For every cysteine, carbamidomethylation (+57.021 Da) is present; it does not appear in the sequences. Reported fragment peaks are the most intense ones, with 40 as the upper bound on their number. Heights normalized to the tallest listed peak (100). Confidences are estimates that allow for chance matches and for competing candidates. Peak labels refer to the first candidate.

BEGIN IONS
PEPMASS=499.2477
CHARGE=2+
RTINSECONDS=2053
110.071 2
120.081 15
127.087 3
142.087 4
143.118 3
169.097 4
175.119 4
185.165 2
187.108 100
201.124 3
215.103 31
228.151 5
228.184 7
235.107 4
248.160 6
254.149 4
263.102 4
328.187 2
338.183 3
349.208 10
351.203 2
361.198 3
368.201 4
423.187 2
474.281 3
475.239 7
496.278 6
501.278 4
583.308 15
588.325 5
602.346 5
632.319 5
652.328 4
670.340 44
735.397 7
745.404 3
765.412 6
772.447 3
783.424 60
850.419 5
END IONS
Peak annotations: y1 = 175.119 | y2 = 338.183 | y3 = 475.239 | y4 = 588.325 | y5 = 735.397 | y5++ = 368.201 | y6 = 850.419 | b2 = 263.102 | a2 = 235.107 | H immonium = 110.071 | F immonium = 120.081
Peptide: FDFLHYR (prob. 90%)
Elemental formula: C49H64N12O11 | Theoretical neutral mass: 996.4818 Da | Cleavages seen: 6 of 6 | Order taken from the database: none

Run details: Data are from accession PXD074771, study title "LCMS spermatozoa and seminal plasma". Sample organism: Equus caballus. Paired proteomic comparison of seminal plasma and spermatozoa fractions obtained from the same ejaculates of adult stallions. The aim is to compare abundance-based functional specialization between the two semen compartments. The digesting enzyme was trypsin. Acquired on Q Exactive HF with HCD.